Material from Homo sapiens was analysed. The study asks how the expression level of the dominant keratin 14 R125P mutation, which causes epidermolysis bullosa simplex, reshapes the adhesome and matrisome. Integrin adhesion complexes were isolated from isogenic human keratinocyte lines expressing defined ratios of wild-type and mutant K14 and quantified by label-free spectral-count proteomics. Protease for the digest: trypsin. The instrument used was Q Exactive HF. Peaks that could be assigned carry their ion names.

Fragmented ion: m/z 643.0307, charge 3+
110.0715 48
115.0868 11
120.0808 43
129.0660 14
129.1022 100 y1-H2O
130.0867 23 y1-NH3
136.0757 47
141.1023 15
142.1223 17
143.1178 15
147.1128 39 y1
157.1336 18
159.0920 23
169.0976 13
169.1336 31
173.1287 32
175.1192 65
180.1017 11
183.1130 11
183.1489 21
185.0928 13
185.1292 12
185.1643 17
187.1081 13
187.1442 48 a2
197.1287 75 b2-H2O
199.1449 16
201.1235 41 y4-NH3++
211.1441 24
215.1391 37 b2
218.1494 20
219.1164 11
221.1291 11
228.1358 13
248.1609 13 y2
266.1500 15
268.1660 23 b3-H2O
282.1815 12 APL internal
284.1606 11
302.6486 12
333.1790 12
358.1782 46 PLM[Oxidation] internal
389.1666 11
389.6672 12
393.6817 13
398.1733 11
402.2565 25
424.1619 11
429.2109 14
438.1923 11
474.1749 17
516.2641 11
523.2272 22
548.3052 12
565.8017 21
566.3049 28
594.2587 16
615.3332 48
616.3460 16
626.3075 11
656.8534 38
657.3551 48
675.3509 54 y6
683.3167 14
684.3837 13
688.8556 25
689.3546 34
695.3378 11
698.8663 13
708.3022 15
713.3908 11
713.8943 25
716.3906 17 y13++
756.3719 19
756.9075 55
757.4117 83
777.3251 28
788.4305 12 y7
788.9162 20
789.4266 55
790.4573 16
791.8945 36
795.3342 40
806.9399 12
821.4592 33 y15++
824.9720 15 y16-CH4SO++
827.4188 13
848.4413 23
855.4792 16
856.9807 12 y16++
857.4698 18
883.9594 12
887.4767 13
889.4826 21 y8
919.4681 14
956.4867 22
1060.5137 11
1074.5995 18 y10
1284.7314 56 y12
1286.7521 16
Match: ITAPLM[Oxidation]PLGKTLPC[Carbamidomethyl]GLTK
Confidence: 99%
Modifications: oxidation on M6 and carbamidomethylation on C14
Molecular formula: C86H151N21O24S2
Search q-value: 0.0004